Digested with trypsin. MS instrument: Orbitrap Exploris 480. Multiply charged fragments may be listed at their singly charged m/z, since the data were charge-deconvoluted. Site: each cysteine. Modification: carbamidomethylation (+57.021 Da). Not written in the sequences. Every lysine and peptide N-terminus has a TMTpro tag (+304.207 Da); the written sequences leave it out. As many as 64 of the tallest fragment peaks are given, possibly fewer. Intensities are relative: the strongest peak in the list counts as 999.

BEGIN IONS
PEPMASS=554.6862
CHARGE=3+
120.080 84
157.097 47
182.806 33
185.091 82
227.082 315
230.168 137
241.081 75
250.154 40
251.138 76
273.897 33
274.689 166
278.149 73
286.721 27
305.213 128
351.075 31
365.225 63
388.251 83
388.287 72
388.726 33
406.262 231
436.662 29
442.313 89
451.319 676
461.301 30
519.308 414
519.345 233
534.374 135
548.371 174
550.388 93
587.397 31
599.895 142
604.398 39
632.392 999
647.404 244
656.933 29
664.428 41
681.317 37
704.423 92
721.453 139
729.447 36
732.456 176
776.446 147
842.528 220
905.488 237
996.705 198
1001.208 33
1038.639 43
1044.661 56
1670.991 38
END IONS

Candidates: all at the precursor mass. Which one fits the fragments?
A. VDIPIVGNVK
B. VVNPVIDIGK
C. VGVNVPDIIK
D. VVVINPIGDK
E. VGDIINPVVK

VDIPIVGNVK, candidate A.

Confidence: 99%
Assignments:
y1 451.319
y2 550.388
y3 664.428
y4 721.453
b2 519.308
b3 632.392
b4 729.447
b5 842.528
y3-NH3 647.404
y4-NH3 704.423
a3 604.398
int(VG) 157.097
tag ion 305.213